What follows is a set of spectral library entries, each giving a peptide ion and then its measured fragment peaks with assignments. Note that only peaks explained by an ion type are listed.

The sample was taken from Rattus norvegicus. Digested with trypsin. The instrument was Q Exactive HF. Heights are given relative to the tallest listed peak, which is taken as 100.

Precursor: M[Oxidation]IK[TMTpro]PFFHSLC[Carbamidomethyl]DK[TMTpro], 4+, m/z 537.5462
110.071 74 (imm(H))
120.081 24 (imm(F))
197.128 21 (b2-64)
233.132 61 (a2)
261.126 13 (b2)
305.214 100 (tag ion)
372.167 7 (internal-FHS)
392.197 11 (internal-PFF)
432.203 6 (internal-FFH)
451.320 53 (y1)
529.255 11 (internal-PFFH)
533.285 10 (prec-17^4+)
566.347 29 (y2)
616.287 13 (internal-PFFHS)
629.431 43 (b3-64)
677.431 5 (internal-K[TMTpro]PF)
693.427 42 (b3)
726.375 61 (y3)
824.500 7 (internal-K[TMTpro]PFF)
839.460 27 (y4)
926.493 16 (y5)
1063.552 15 (y6)
Est. probability: 95%

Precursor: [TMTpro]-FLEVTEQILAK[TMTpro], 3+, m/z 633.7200
120.081 41 (imm(F))
203.103 5 (internal-TE-28)
213.087 5 (internal-TE-18)
231.097 15 (internal-TE)
240.098 15 (internal-EQ-18)
258.108 10 (internal-EQ)
305.215 17 (tag ion)
359.156 11 (internal-TEQ)
451.320 82 (y1)
452.283 18 (b1)
522.357 83 (y2)
565.368 24 (b2)
635.441 63 (y3)
666.414 4 (a3)
694.409 100 (b3)
748.525 16 (y4)
765.482 8 (a4)
793.476 69 (b4)
876.515 59 (b5-18)
894.525 49 (b5)
1005.556 17 (b6-18)
1023.568 31 (b6)
1151.627 27 (b7)
Est. probability: 99%

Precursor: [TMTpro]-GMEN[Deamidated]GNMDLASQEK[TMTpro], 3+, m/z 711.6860
201.123 6 (internal-DL-28)
216.098 10 (internal-SQ)
229.118 4 (internal-DL)
246.091 4 (internal-NM)
247.075 8 (internal-MD)
287.099 9 (internal-N[Deamidated]GN)
305.214 13 (tag ion)
361.118 6 (internal-NMD)
362.236 12 (b1)
451.320 73 (y1)
465.281 4 (a2)
493.276 40 (b2)
562.352 12 (y2-18)
580.362 66 (y2)
594.324 7 (a3)
622.319 73 (b3)
690.410 11 (y3-18)
691.394 20 (y3-17)
708.421 22 (y3)
737.346 27 (b4)
776.358 6 (b5-18)
777.443 5 (y4-18)
778.427 8 (y4-17)
794.368 36 (b5)
795.453 59 (y4)
848.480 6 (y5-18)
866.491 33 (y5)
880.415 7 (a6)
890.399 9 (b6-18)
891.385 7 (b6-17)
908.410 78 (b6)
979.576 6 (y6)
1021.438 4 (b7-18)
1039.451 28 (b7)
1137.453 16 (b8-17)
1154.478 100 (b8)
1267.558 9 (b9)
1338.600 5 (b10)
Est. probability: 99%